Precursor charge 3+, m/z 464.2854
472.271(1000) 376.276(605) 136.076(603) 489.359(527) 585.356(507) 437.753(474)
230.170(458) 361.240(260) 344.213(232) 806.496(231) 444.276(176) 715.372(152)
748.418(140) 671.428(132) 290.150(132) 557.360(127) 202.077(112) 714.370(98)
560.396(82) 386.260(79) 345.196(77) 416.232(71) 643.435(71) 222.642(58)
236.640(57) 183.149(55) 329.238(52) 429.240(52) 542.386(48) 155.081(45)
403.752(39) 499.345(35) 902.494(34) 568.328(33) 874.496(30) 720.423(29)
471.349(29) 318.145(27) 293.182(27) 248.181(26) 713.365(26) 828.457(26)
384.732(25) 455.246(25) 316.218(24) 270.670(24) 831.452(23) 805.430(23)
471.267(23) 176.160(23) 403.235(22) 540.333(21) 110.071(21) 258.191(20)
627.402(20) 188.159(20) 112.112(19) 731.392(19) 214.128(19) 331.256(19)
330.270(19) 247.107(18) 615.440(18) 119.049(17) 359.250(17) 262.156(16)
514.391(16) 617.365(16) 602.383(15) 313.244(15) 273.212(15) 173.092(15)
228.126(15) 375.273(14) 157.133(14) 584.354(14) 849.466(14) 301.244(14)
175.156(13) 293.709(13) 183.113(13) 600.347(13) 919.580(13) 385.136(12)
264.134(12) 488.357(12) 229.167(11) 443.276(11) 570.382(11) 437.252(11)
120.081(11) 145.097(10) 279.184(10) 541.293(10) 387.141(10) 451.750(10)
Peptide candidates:
1. [+229.1629]-QNLYGPIK[+229.1629] - tentative
2. [+229.1629]-QNLGYPIK[+229.1629] - doubtful
The peaks leave doubt about the order of one residue pair.
Observed mass: 1389.834 Da
Identified fragments for the first candidate: 136.076 is imm(Y); 155.081 is int. GP; 230.170 is whole tag; 293.709 is y3++; 318.145 is int. YGP; 359.250 is y1-NH3; 376.276 is y1; 403.752 is y5++; 444.276 is a2; 455.246 is b2-NH3; 471.349 is y2-H2O; 472.271 is b2; 489.359 is y2; 557.360 is a3; 568.328 is b3-NH3; 585.356 is b3; 643.435 is y4; 720.423 is a4; 731.392 is b4-NH3; 748.418 is b4; 806.496 is y5; 874.496 is a6; 902.494 is b6; 919.580 is y6

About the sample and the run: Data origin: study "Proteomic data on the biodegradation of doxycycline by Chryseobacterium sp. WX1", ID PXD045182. Source species: Chryseobacterium sp. P567. Sample details: strain: WX1; material: cells; time: 24 h; medium: doxycycline degradation medium. Cleavage enzyme: trypsin. The measurements used Orbitrap Exploris 480 as the mass spectrometer and HCD for fragmentation.